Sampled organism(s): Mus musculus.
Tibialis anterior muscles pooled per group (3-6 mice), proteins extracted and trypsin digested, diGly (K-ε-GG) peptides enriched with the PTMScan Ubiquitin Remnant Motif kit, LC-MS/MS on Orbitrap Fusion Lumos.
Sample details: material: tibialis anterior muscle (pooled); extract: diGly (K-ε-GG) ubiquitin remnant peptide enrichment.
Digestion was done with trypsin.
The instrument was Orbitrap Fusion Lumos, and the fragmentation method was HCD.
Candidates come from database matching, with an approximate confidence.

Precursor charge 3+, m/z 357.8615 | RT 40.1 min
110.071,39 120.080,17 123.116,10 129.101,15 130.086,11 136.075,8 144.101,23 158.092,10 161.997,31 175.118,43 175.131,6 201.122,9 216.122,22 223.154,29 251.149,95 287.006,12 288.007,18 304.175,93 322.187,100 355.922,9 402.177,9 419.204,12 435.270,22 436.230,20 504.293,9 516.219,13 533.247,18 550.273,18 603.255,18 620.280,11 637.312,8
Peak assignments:
175.118 y1
436.230 y3
550.273 y4
251.149 b2
322.187 b3
435.270 b4
158.092 y1-NH3
419.204 y3-NH3
533.247 y4-NH3
620.280 y5-NH3
304.175 b3-H2O
504.293 b5-H2O
223.154 a2
201.122 internal LS
110.071 immonium H
120.080 immonium F
Proposed sequence: HLALSNNFR
Confidence in the match: 0.99
Other possibilities: nothing close
Monoisotopic mass: 1070.5621 Da | Protein's organism: Mus musculus | Order not shown by the fragments: H1-L2, N7-F8